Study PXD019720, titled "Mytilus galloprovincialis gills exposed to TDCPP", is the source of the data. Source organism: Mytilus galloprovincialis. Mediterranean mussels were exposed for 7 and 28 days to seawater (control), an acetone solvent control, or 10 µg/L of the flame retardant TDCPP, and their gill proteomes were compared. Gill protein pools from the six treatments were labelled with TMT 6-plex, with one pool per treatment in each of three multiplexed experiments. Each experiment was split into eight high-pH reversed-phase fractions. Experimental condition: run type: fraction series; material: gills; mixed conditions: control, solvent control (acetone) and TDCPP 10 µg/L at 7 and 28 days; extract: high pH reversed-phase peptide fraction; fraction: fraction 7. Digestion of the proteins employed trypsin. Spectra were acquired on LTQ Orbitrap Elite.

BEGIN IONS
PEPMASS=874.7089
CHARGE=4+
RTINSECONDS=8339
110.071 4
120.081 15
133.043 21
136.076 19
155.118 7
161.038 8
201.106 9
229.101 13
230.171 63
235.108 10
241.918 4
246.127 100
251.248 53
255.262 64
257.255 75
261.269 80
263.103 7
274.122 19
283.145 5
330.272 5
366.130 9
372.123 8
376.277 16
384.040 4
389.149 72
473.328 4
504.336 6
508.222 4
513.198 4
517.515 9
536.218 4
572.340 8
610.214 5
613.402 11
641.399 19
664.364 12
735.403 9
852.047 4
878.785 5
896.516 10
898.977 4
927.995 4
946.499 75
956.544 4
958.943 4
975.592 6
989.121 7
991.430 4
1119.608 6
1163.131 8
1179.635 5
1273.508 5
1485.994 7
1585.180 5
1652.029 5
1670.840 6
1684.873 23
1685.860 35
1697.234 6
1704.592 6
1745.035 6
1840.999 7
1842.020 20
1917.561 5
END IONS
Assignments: 120.081 (Imm-F) | 133.043 (a(1)) | 136.076 (Imm-Y) | 230.171 (tag ion) | 246.127 (a(2)) | 274.122 (b(2)) | 366.130 (int YSD) | 376.277 (y(1)) | 389.149 (b(3)) | 504.336 (y(2)) | 508.222 (a(4)) | 513.198 (int DFYS) | 536.218 (b(4)) | 641.399 (int PWK(+229.16)) | 664.364 (y(3)) | 735.403 (y(4)) | 896.516 (int PAQQNK(+229.16)) | 946.499 (y(6)) | 1842.020 (y(12))
Call: C(+57.02)LDFYSDLPWK(+229.16)PAQQNK(+229.16)PNAC(+57.02)QK(+229.16) (90%)
Molecular formula: C148[13C]12H246N37[15N]3O43S2; Calculated monoisotopic mass: 3494.8048 Da; Precursor mass error: +0.5 ppm; Bonds covered: 9 of 22; Protein match: Laminin, beta 1 (MGAL_10B068290, A0A8B6D042); Species: Mytilus galloprovincialis; Neutral mass: 3494.806 Da